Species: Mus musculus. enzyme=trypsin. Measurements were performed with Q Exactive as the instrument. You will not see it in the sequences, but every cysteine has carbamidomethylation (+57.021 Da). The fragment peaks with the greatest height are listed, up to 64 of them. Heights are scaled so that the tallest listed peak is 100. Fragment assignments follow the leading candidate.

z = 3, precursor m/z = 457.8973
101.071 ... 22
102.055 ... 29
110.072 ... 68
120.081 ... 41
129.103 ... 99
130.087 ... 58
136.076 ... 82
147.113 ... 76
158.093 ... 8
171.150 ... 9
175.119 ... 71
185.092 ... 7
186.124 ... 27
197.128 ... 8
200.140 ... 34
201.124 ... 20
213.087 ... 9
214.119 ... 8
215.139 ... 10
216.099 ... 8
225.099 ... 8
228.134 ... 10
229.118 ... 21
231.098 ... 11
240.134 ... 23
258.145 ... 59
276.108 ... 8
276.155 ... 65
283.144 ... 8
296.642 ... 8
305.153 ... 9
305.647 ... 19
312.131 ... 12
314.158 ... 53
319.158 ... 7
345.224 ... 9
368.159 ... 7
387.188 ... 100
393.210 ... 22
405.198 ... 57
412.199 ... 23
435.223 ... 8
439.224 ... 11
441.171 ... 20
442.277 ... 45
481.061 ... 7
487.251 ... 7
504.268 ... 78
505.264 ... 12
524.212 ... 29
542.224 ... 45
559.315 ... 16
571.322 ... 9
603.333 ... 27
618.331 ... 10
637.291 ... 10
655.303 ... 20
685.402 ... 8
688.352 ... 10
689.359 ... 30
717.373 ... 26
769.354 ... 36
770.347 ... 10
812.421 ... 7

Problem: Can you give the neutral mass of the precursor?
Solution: Subtract 1.00728 from the m/z and multiply the result by 3: 1370.670 Da.

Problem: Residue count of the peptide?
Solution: It contains 12 residues.

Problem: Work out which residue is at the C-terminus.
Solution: K = lysine.

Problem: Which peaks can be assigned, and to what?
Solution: 147.113 = y1 +K, 276.155 = y2 +E, 405.198 = y3 +E, 504.268 = y4 +V, 603.333 = y5 +V, 717.373 = y6 +N, 312.131 = b3 +SSH, 441.171 = b4 +E, 542.224 = b5 +T, 655.303 = b6 +L, 769.354 = b7 +N, 129.103 = y1-H2O, 130.087 = y1-NH3, 258.145 = y2-H2O, 387.188 = y3-H2O, 524.212 = b5-H2O, 637.291 = b6-H2O, 186.124 = int. NV-CO, 197.128 = int. TL-H2O, 200.140 = int. LN-CO, 201.124 = int. VE-CO, 213.087 = int. ET-H2O, 214.119 = int. NV, 215.139 = int. TL, 225.099 = int. SH, 228.134 = int. LN, 229.118 = int. VE, 231.098 = int. ET, 368.159 = int. HET, 102.055 = Imm-E, 110.072 = Imm-H

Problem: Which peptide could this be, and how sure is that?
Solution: SSHETLNVVEEK
Chance of being right: 0.99
Other contenders: none found

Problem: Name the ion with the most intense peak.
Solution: Assignment for m/z 387.188: y3-H2O, i.e. the last 3 residues (EEK), charge 1+ after loss of water.

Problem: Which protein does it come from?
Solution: Band 4.1-like protein 2 (Epb41l2, O70318), residues 665 to 676.

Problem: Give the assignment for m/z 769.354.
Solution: Assignment for m/z 769.354: b7, i.e. the first 7 residues (SSHETLN), charge 1+.